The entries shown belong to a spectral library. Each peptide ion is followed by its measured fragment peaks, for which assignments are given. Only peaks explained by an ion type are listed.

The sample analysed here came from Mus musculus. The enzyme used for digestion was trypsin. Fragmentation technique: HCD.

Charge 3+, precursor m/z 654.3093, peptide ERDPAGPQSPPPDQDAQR
157.097	36	int(SP-CO)
175.119	43	y1
185.092	34	int(SP)
216.097	23	int(QS)
226.118	84	int(PQ)
282.143	21	int(SPP)
283.139	36	int(GPQ)
286.149	20	b2
374.214	100	y3
401.177	73	b3
415.193	115	y7++
426.204	27	b8++
460.713	114	b9-H2O++
463.720	619	y8++
469.721	155	b9++
489.241	24	y4
509.241	38	b10-H2O++
512.246	999	y9++
551.252	24	b5-H2O
555.763	25	y10++
569.269	152	b5
608.280	28	b6-H2O
617.301	142	y5
626.289	405	b6
648.307	35	parent-H2O+++
732.333	63	y6
829.379	452	y7
851.401	202	b8
908.426	27	y8-H2O
910.435	143	a9
920.423	268	b9-H2O
926.432	739	y8
938.432	516	b9
1023.484	531	y9
1110.519	161	y10
ID confidence: confident

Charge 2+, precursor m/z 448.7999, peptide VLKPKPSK
147.113	48	y1
185.165	471	a2
213.160	148	b2
226.155	122	int(KP)
234.145	38	y2
242.186	136	int(LK)
313.187	83	y3-H2O
331.197	483	y3
333.718	61	y6-H2O++
334.209	73	y6-NH3++
342.724	317	y6++
354.250	48	int(KPK)
399.266	161	y7++
439.795	77	parent-H2O++
459.292	63	y4
538.335	142	y5-H2O
556.345	999	y5
666.429	87	y6-H2O
684.440	570	y6
750.487	26	b7
797.524	123	y7
ID confidence: confident